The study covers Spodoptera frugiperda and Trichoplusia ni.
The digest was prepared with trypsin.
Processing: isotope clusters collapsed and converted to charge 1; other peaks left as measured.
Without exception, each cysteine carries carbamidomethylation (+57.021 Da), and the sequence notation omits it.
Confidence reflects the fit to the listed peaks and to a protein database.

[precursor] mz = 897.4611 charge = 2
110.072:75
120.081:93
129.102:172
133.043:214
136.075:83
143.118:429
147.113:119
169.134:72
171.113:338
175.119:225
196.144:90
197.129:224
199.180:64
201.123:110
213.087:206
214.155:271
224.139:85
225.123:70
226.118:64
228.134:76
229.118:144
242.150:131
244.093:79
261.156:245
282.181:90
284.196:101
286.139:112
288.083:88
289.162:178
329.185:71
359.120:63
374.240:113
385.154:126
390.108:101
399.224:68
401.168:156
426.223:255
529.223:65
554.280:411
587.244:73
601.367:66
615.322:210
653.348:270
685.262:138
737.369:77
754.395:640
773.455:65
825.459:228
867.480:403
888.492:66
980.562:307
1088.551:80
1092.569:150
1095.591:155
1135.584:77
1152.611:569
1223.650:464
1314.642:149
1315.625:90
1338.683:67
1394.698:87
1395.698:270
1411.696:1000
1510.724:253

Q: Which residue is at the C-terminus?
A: Arginine, written R.

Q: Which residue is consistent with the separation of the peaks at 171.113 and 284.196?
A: The residue mass of leucine or isoleucine (L/I) is 113.084, which matches the gap of 113.083.

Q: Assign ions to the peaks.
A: 110.072 = imm(H); 143.118 = a_2; 171.113 = b_2; 175.119 = y_1; 201.123 = int. TV; 228.134 = int. VQ; 229.118 = int. LD; 244.093 = int. GDA; 284.196 = b_3; 286.139 = int. LDG; 288.083 = int. DGD; 289.162 = y_2; 329.185 = int. TVQ; 359.120 = int. DGDA; 399.224 = b_4; 401.168 = int. LDGD; 426.223 = y_3; 554.280 = y_4; 653.348 = y_5; 737.369 = y_6-NH3; 754.395 = y_6; 867.480 = y_7; 980.562 = y_8; 1095.591 = y_9; 1135.584 = y_10-NH3; 1152.611 = y_10; 1223.650 = y_11; 1338.683 = y_12; 1395.698 = y_13; 1510.724 = y_14

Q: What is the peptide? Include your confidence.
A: GLLDGDAGDLLTVQHNR
Conf.: firm, 99%

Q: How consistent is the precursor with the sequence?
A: Calculation gives m/z 897.4607, hence an error of +0.5 ppm.

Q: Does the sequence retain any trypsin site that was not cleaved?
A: The peptide contains none.